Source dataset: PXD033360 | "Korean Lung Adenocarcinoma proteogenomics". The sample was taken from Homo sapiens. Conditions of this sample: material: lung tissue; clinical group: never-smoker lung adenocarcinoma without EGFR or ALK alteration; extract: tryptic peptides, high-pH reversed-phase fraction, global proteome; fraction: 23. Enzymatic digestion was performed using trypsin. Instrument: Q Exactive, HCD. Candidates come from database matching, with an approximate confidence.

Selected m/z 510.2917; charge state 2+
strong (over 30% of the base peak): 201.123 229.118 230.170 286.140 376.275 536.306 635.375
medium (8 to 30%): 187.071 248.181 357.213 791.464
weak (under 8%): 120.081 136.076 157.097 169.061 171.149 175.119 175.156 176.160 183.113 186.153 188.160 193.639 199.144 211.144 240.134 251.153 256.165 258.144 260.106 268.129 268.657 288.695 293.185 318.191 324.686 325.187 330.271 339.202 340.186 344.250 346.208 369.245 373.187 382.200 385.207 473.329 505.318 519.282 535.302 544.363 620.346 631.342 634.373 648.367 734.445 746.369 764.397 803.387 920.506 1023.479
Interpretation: VEGVVC(+57.02)K(+229.16)
Match probability: 99%
PTMs: carbamidomethylation on C6 and a TMT 6/10/11-plex tag on K7; Formula: C41[13C]4H79N10[15N]O13S; Protein: Retinol-binding protein 1 (RBP1, P09455); Residues: 122-128; Species: Homo sapiens; Precursor neutral mass: 1018.569 Da; Residues whose order the peaks leave open: none
Explained peaks:
376.275: y1
536.306: y2
635.375: y3
734.445: y4
791.464: y5
920.506: y6
229.118: b2
286.140: b3
385.207: b4
519.282: y2-NH3
268.129: b3-H2O
201.123: a2
258.144: a3
357.213: a4
157.097: internal GV
169.061: internal EG-H2O
171.149: internal VV-CO
187.071: internal EG
199.144: internal VV
256.165: internal GVV
260.106: internal VC(+57.02)
230.170: intact tag